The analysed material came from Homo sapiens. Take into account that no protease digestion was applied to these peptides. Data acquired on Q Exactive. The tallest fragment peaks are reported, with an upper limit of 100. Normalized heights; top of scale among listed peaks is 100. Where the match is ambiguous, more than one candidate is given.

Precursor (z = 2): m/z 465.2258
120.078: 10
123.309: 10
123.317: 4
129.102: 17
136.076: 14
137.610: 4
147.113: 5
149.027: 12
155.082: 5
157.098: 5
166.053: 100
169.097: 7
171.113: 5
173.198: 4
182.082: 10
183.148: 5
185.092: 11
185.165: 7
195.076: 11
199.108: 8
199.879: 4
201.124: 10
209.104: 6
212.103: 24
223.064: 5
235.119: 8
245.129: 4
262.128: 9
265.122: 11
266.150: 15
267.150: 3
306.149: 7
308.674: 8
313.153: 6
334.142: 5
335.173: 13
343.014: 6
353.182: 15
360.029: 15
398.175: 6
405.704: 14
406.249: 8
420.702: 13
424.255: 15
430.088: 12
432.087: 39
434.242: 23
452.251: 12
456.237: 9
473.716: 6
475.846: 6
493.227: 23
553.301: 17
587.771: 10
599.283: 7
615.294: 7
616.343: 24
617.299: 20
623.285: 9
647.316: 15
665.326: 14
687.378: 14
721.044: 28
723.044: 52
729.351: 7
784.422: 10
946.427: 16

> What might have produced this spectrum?
NPTPPASVM[Oxidation]
Posterior probability: 99%
Next best: n/a

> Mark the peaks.
166.053,y1
195.076,b2-NH3
201.124,y2-CH4SO
212.103,b2
265.122,y2
266.150,internal-PPA
313.153,b3
334.142,y3-H2O
353.182,internal-PPAS
452.251,internal-PPASV
553.301,y6-CH4SO
599.283,y6-H2O
617.299,y6
647.316,b7-H2O
665.326,b7

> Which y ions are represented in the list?
y1, y2 and y6.

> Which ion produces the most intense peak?
Assignment for m/z 166.053: y1, i.e. the last residue (M), charge 1+.